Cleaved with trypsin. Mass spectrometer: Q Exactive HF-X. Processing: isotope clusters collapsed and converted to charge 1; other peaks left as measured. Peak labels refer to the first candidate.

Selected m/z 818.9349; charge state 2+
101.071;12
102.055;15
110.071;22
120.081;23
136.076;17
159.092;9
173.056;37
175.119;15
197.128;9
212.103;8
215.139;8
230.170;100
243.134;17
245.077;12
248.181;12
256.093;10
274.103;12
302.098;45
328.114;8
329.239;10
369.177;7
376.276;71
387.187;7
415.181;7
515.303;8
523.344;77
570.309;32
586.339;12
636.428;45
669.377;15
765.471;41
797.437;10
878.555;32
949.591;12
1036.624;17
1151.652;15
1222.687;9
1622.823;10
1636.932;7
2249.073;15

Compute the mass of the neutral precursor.
Evaluating 2 × (m/z − 1.00728) gives 1635.855 Da.

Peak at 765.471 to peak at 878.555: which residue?
Gap: 113.084 | Match: leucine or isoleucine (L/I) | Residue mass: 113.084

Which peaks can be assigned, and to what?
102.06 -> immonium E; 120.08 -> immonium F; 173.06 -> b2; 215.14 -> internal-EL-CO; 230.17 -> whole tag; 243.13 -> internal-EL; 245.08 -> internal-DE; 274.10 -> a3; 302.10 -> b3; 376.28 -> y1; 387.19 -> a4; 415.18 -> b4; 523.34 -> y2; 636.43 -> y3; 765.47 -> y4; 878.56 -> y5; 949.59 -> y6; 1036.62 -> y7; 1151.65 -> y8; 1222.69 -> y9

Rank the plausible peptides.
GDELADSALEIFK[+229.1629]
Certainty: 99%

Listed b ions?
b2, b3 and b4.

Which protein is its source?
Transforming growth factor-beta-induced protein ig-h3 (TGFBI, Q15582), residues 643 to 655.